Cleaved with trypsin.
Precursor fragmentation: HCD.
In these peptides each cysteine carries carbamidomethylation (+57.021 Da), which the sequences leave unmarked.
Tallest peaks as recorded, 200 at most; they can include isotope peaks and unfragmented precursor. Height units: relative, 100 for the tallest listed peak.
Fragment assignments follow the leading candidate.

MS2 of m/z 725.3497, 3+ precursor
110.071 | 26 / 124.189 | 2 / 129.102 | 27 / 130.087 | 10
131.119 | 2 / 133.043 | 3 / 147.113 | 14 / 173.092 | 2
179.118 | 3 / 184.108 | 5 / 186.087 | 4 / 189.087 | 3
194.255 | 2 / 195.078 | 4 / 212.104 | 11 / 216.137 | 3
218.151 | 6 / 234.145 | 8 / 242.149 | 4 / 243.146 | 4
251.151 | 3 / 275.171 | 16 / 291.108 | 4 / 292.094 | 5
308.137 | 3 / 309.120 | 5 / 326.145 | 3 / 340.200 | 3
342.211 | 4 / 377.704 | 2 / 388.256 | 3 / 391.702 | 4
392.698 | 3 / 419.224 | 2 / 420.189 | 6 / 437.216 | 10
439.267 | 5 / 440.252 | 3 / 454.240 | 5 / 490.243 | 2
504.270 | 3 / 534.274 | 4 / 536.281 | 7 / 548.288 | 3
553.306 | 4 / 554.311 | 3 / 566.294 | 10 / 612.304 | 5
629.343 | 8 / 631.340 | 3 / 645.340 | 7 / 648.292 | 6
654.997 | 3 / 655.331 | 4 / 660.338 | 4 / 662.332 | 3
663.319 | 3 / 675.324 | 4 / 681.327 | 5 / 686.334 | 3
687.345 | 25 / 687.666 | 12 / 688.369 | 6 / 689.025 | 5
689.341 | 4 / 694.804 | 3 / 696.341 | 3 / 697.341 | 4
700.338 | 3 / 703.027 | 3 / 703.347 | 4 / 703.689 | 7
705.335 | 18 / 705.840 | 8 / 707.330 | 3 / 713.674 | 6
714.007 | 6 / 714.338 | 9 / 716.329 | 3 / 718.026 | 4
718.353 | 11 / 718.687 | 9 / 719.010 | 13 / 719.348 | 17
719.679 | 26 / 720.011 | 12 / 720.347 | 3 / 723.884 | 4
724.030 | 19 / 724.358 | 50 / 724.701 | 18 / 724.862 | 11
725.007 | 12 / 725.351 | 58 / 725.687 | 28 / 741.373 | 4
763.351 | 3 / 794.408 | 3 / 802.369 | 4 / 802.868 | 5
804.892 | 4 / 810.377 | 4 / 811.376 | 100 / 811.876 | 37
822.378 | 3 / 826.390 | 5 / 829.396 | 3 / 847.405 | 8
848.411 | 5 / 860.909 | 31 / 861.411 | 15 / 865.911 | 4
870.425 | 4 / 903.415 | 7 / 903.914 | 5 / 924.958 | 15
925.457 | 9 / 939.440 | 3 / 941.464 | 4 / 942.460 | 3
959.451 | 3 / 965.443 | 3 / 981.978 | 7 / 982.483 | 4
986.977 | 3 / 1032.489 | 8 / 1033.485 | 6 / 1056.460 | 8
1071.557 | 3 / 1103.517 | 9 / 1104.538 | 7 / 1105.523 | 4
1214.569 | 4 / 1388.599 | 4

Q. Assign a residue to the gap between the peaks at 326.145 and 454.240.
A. They sit 128.095 apart, and that matches lysine (K) (residue mass 128.095).

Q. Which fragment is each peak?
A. 147.113 y1 | 234.145 y2 | 419.224 y4 | 566.294 y5 | 681.327 y6 | 794.408 y7 | 612.304 y11^2+ | 705.335 y13^2+ | 811.376 y15^2+ | 860.909 y16^2+ | 924.958 y17^2+ | 981.978 y18^2+ | 212.104 b2 | 326.145 b3 | 454.240 b4 | 553.306 b5 | 804.892 b15^2+ | 129.102 y1-H2O | 130.087 y1-NH3 | 216.137 y2-H2O | 173.092 y3-NH3^2+ | 548.288 y5-H2O | 802.369 y15-H2O^2+ | 802.868 y15-NH3^2+ | 195.078 b2-NH3 | 308.137 b3-H2O | 309.120 b3-NH3 | 437.216 b4-NH3 | 536.281 b5-NH3 | 184.108 a2 | 719.679 precursor-NH3^3+ | 725.351 precursor^3+ | 186.087 int. GQ | 243.146 int. NK | 340.200 int. PNK | 342.211 int. NKV | 420.189 int. FGQS | 439.267 int. PNKV | 440.252 int. KVPD | 554.311 b5 isotope | 705.840 y13^2+ isotope | 720.011 precursor-NH3^3+ isotope | 720.347 precursor-NH3^3+ 2nd isotope | 725.687 precursor^3+ isotope | 811.876 y15^2+ isotope | 861.411 y16^2+ isotope | 925.457 y17^2+ isotope | 982.483 y18^2+ isotope

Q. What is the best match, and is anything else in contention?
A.
1. NPNKVPDGEDRSALDFGQSK 99%